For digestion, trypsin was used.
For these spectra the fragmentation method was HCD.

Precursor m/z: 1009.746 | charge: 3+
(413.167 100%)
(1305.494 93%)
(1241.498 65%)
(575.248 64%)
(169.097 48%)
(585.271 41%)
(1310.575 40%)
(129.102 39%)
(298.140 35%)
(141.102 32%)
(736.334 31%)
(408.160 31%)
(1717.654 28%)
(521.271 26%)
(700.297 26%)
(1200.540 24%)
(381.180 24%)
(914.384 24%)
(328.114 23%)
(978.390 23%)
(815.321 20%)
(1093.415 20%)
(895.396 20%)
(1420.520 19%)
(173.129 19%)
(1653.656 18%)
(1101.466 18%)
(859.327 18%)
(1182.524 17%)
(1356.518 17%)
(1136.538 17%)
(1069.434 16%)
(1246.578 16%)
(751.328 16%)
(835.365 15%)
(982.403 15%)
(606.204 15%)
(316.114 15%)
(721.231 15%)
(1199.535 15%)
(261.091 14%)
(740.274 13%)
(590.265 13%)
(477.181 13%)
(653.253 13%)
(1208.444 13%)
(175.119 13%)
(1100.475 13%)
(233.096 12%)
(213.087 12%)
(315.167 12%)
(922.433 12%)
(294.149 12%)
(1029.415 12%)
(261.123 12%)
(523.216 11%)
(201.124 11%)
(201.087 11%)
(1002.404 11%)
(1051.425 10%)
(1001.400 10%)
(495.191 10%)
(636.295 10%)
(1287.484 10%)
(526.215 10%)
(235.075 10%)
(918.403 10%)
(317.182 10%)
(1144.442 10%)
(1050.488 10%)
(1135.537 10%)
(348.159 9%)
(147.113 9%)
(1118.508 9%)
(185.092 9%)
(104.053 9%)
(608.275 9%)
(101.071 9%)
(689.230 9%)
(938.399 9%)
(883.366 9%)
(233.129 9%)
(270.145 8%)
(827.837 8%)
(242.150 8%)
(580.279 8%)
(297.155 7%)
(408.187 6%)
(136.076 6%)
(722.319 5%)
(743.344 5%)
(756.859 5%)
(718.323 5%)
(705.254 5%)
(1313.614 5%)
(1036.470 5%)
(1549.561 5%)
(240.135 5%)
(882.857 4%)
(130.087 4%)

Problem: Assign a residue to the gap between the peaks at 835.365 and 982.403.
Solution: The peaks are 147.038 apart, matching methionine (M) with oxidation with residue mass 147.035.

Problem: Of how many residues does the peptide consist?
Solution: It has 26 residues.

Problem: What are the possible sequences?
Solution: MEKGEPYM[Oxidation]SIQPAEDPDDYDDGFSM[Oxidation]K (firm, 99%)

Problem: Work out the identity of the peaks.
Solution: y1 at 147.113; y2 at 294.149; y3 at 381.180; y5 at 585.271; y6 at 700.297; y7 at 815.321; y8 at 978.390; y9 at 1093.415; y10 at 1208.444; y11 at 1305.494; y11²⁺ at 653.253; y12 at 1420.520; y13 at 1549.561; y15 at 1717.654; y15²⁺ at 859.327; b2 at 261.091; b5 at 575.248; b7 at 835.365; b8 at 982.403; b9 at 1069.434; b10 at 1182.524; b11 at 1310.575; y1-H2O at 129.102; y1-NH3 at 130.087; y3-CH4SO at 317.182; y5-CH4SO at 521.271; y6-CH4SO at 636.295; y7-CH4SO at 751.328; y8-CH4SO at 914.384; y9-CH4SO at 1029.415; y10-CH4SO at 1144.442; y11-H2O at 1287.484; y12-CH4SO at 1356.518; y15-CH4SO at 1653.656; b8-CH4SO at 918.403; b9-H2O at 1051.425; b9-H2O²⁺ at 526.215; b11-CH4SO at 1246.578; b22-H2O²⁺ at 1241.498; a2 at 233.096; int. PA-CO at 141.102; int. PA at 169.097; int. SI-CO at 173.129; int. DP-CO at 185.092; int. AE at 201.087; int. SI at 201.124; int. DP at 213.087; int. PY-CO at 233.129; int. M[Oxidation]S at 235.075; int. IQ at 242.150; int. PY at 261.123; int. QPA at 297.155; int. PAE at 298.140; int. EKG at 315.167; int. AED at 316.114; int. DPD at 328.114; int. M[Oxidation]SI at 348.159; int. PYM[Oxidation] at 408.160; int. PAED at 413.167; int. PYM[Oxidation]S at 495.191; int. PDDYD at 606.204; int. PYM[Oxidation]SI at 608.275; int. PDDYDD at 721.231; int. PYM[Oxidation]SIQ at 736.334; imm Q at 101.071; imm M at 104.053; imm Y at 136.076

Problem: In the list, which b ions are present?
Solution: b2, b5, b7, b8, b9, b10 and b11.

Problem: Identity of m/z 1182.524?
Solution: The peak at m/z 1182.524 is assigned to b10, which represents the first 10 residues (MEKGEPYMSI), charge 1+.

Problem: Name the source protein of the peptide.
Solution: SWI/SNF-related matrix-associated actin-dependent regulator of chromatin subfamily E member 1 (SMARCE1, Q969G3, Homo sapiens), residues 164 to 189.